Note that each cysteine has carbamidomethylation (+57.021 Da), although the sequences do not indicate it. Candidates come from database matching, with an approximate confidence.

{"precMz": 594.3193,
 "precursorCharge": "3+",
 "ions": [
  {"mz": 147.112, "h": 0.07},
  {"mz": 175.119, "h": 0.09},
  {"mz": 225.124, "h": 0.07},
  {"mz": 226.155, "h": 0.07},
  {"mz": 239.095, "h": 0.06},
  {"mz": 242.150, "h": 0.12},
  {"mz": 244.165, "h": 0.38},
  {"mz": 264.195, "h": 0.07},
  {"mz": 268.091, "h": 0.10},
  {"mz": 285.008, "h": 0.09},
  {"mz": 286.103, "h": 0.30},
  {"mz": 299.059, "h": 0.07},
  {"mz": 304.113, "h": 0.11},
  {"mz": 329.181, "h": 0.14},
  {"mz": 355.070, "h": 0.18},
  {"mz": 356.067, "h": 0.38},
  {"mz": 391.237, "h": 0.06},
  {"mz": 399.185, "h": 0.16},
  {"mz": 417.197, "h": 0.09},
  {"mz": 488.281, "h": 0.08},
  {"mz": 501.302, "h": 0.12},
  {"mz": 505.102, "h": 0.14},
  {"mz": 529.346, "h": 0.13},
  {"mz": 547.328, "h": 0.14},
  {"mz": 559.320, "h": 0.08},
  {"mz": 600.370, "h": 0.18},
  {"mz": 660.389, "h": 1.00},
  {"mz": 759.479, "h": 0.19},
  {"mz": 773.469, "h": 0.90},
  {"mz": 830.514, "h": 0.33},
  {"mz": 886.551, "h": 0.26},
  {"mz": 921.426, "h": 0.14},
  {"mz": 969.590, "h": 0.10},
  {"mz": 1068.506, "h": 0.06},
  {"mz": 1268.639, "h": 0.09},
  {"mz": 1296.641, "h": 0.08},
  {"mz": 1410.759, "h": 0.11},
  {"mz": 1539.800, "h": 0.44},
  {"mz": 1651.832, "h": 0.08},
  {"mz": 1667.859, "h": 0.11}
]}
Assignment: LQEGQTLEFLVASVPK and a sodium ion in place of a proton (+21.982 Da), position not fixed by the fragments (90%)
Observed mass: 1779.936 Da
Identified fragments: 1539.80 [y14]; 244.17 [y2]; 600.37 [y6]; 921.43 [b8]; 501.30 [y5]; 242.15 [b2]; 1410.76 [y13]; 1667.86 [y15]; 226.16 [y2-H2O]; 147.11 [y1]; 225.12 [b2-NH3]

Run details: Origin (species): Homo sapiens. Sample conditions: material: kidney glomeruli (laser-microdissected, FFPE biopsy); clinical group: membranous nephropathy. Proteolytic enzyme: trypsin. Mass spectrometer: Q Exactive.